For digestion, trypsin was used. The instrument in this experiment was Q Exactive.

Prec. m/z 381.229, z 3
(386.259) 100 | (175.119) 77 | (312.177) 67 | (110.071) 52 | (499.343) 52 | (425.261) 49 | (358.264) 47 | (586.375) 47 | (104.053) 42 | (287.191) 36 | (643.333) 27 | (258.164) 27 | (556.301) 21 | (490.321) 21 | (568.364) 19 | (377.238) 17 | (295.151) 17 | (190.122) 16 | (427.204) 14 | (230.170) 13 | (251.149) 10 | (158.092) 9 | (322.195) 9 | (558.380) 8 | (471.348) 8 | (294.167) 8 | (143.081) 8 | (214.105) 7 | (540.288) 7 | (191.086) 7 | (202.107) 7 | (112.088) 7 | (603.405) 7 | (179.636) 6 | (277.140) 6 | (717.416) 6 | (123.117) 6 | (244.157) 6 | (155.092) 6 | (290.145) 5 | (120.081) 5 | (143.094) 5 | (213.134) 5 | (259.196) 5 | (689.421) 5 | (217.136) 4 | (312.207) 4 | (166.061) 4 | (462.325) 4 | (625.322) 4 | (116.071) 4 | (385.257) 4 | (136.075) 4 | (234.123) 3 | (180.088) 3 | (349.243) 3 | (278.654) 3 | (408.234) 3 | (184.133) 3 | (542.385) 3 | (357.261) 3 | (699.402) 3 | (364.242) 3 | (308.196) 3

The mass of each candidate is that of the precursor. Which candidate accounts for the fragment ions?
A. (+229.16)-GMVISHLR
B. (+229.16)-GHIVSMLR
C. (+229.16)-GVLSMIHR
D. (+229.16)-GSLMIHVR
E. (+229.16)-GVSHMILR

Selected: C, (+229.16)-GVLSMIHR. The matched b and y ions number 5 for A, 2 for B, 12 for C, 2 for D and 3 for E.

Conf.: confident
Matched peaks: 386.259 b2, 175.119 y1, 312.177 y2, 110.071 immonium H, 499.343 b3, 425.261 y3, 358.264 a2, 586.375 b4, 104.053 immonium M, 287.191 b1, 643.333 y5, 556.301 y4, 568.364 b4-H2O, 295.151 y2-NH3, 230.170 tag ion, 251.149 internal IH, 158.092 y1-NH3, 558.380 a4, 471.348 a3, 294.167 y2-H2O, 112.088 immonium R-NH3, 717.416 b5, 213.134 y3^2, 259.196 a1, 689.421 a5, 625.322 y5-H2O, 278.654 y4^2, 408.234 y3-NH3, 699.402 b5-H2O